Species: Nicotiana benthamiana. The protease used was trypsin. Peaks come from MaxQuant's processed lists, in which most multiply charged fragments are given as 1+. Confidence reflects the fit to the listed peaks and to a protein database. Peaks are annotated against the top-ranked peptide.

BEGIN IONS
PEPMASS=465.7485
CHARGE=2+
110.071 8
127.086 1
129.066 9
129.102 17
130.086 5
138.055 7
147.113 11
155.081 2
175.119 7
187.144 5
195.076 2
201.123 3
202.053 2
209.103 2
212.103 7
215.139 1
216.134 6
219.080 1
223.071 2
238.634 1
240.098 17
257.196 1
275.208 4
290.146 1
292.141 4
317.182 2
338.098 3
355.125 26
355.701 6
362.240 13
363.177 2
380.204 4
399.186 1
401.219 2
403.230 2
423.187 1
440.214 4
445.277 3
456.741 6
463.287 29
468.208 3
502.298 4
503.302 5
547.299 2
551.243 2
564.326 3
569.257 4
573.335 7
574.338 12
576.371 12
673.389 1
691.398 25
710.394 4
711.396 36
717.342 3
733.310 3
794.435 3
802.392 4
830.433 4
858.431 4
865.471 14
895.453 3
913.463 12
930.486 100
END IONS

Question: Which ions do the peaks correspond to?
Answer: 147.113 (y1 +K), 275.208 (y2 +K), 362.240 (y3 +S), 463.287 (y4 +T), 576.371 (y5 +L), 691.398 (y6 +D), 240.098 (b2 +[Gln->pyro-Glu]-QQ), 355.125 (b3 +D), 468.208 (b4 +L), 569.257 (b5 +T), 129.102 (y1-H2O), 130.086 (y1-NH3), 257.196 (y2-H2O), 445.277 (y4-H2O), 673.389 (y6-H2O), 223.071 (b2-NH3), 338.098 (b3-NH3), 551.243 (b5-H2O), 212.103 (a2), 440.214 (a4), 456.741 (precursor-H2O++), 930.486 (precursor), 317.182 (int TSK)

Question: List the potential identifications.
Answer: [Gln->pyro-Glu]-QQDLTSKK
Probability correct: 99%

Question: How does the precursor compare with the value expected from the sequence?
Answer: Calculated m/z 465.7482 implies an error of +0.7 ppm.